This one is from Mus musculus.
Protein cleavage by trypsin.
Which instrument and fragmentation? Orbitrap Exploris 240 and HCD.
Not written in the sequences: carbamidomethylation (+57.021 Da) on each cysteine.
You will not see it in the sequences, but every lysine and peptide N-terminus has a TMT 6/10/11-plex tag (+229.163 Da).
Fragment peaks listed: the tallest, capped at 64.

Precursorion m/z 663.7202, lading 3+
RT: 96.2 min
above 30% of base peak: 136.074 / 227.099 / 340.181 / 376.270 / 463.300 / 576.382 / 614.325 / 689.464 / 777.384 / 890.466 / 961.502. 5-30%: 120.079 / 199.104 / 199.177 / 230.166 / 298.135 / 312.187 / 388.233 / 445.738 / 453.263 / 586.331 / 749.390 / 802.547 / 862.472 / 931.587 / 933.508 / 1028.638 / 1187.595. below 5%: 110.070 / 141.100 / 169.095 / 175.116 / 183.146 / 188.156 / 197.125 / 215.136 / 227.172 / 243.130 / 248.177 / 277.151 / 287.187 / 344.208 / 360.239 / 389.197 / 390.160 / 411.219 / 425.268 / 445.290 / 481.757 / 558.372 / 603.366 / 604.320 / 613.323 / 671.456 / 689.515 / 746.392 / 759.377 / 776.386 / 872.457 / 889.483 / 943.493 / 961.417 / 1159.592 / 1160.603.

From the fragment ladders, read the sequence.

The precursor's neutral mass is 1988.139 Da, given m/z 663.7202 and charge 3+.

The y-ion series, read from the C-terminus, with a start of 19.018 (water plus a proton):
y1 376.270: +357.252 = K(+229.16)
y2 463.300: +87.030 = S
y3 576.382: +113.082 = L/I
y4 689.464: +113.082 = L/I
y5 802.547: +113.083 = L/I
y6 931.587: +129.040 = E
y7 1028.638: +97.051 = P
The gap from the last y ion to the whole peptide (MH+) is 960.51, which corresponds to a gap, not read here

b ladder (N-terminus first), start = proton (1.007):
b1 287.187: +286.180 = G with the terminal +229.16
b2 388.233: +101.046 = T
b4 614.325: +226.092 = possibly E + P (order not shown)
b5 777.384: +163.059 = Y
b6 890.466: +113.082 = L/I
b7 961.502: +71.036 = A
b9 1187.595: +226.093 = possibly E + P (order not shown)

So far the sequence reads GT(226.092 Da)YLAPELLLSK, with masses in place of the unread parts. Read L as L or I.

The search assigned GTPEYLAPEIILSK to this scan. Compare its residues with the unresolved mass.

Gap 226.092 -> PE (226.095)
Whole peptide: calculated 1988.160 Da, measured 1988.139.

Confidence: 99%
Matched peaks:
- 136.07: immonium Y
- 141.10: internal AP-CO
- 169.10: internal AP
- 199.10: internal TP
- 199.18: internal II-CO
- 215.14: internal EI-CO
- 227.10: internal PE
- 227.17: internal II
- 230.17: whole tag
- 243.13: internal EI
- 277.15: internal YL
- 287.19: b1
- 298.14: internal APE
- 340.18: internal PEI
- 360.24: a2
- 376.27: y1
- 388.23: b2
- 390.16: internal PEY
- 411.22: internal LAPE
- 445.29: y2-H2O
- 453.26: internal PEII
- 463.30: y2
- 558.37: y3-H2O
- 576.38: y3
- 586.33: a4
- 614.33: b4
- 671.46: y4-H2O
- 689.46: y4
- 749.39: a5
- 759.38: b5-H2O
- 777.38: b5
- 802.55: y5
- 862.47: a6
- 872.46: b6-H2O
- 890.47: b6
- 931.59: y6
- 933.51: a7
- 943.49: b7-H2O
- 961.50: b7
- 1028.64: y7
- 1187.60: b9